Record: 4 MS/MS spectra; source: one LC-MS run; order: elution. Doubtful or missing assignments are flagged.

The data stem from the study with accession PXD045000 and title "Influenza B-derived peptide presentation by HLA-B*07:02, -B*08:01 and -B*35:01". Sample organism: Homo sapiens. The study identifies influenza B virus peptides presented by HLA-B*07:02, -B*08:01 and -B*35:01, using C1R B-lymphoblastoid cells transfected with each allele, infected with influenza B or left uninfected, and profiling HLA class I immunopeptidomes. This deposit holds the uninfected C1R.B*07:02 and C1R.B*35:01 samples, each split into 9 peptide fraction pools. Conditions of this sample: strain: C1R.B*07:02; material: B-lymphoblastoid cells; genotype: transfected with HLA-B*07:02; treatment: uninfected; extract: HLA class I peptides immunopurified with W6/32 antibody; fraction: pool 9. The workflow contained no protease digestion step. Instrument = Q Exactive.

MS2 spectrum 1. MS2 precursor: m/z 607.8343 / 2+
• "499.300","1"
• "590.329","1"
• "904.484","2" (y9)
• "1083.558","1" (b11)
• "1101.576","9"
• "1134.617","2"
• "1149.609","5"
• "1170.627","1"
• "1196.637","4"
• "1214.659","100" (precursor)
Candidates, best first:
1. GPRGGLNTSRSL (0.60)
Measured neutral mass: 1213.654 Da

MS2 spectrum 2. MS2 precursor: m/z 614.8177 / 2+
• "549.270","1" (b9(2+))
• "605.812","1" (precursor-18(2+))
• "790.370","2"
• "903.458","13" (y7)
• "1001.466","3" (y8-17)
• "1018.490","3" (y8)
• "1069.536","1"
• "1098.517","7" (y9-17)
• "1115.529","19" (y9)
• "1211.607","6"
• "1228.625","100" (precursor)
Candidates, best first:
1. IPDSRRENEL (0.90)
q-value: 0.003
Measured neutral mass: 1227.621 Da

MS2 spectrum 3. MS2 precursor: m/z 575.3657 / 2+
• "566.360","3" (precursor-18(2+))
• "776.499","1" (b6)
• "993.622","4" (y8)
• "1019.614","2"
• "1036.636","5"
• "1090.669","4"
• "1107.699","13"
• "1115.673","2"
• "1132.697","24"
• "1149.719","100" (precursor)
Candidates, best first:
1. RPRIPRELL (0.90)
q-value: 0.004
Measured neutral mass: 1148.717 Da

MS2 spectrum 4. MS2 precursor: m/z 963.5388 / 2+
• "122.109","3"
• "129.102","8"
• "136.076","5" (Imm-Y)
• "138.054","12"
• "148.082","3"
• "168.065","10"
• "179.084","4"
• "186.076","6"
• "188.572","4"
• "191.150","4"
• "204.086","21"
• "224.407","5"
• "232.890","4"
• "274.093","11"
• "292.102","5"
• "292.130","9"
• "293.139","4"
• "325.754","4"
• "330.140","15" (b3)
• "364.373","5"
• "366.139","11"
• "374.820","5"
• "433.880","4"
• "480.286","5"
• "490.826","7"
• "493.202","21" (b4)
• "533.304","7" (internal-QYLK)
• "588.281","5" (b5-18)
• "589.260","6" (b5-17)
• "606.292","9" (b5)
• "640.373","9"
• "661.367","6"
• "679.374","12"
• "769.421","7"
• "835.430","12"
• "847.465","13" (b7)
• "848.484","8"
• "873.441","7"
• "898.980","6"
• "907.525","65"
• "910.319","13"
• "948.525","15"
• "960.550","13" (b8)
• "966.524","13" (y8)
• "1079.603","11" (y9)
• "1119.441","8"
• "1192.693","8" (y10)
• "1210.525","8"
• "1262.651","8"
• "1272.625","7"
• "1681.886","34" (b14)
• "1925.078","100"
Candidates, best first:
1. NSQYLKLLSSQKYQIL (0.99)
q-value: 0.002
Measured neutral mass: 1925.063 Da